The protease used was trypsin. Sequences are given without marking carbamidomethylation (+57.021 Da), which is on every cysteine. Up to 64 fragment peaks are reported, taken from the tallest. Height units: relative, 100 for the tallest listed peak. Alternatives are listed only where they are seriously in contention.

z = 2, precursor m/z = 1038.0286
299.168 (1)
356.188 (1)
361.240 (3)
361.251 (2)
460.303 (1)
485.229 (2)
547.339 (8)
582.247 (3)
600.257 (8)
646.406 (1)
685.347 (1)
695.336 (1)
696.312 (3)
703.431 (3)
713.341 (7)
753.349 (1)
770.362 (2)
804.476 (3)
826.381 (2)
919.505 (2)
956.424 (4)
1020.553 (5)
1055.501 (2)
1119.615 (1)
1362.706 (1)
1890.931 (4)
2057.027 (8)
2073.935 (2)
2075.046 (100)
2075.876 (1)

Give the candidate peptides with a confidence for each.
ALNGEDLGGEVTDTGVSVLTK [99%]

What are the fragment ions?
b3 (299.168); b4 (356.188); y3 (361.240); y4 (460.303); b5 (485.229); y5 (547.339); b6-H2O (582.247); b6 (600.257); y6 (646.406); a7 (685.347); b7-H2O (695.336); b7-NH3 (696.312); y7 (703.431); b7 (713.341); b8-NH3 (753.349); b8 (770.362); y8 (804.476); y9 (919.505); b10 (956.424); y10 (1020.553); b11 (1055.501); y11 (1119.615); y14 (1362.706); y19 (1890.931); p (2075.046)

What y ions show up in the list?
y3, y4, y5, y6, y7, y8, y9, y10, y11, y14 and y19.

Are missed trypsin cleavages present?
No, none.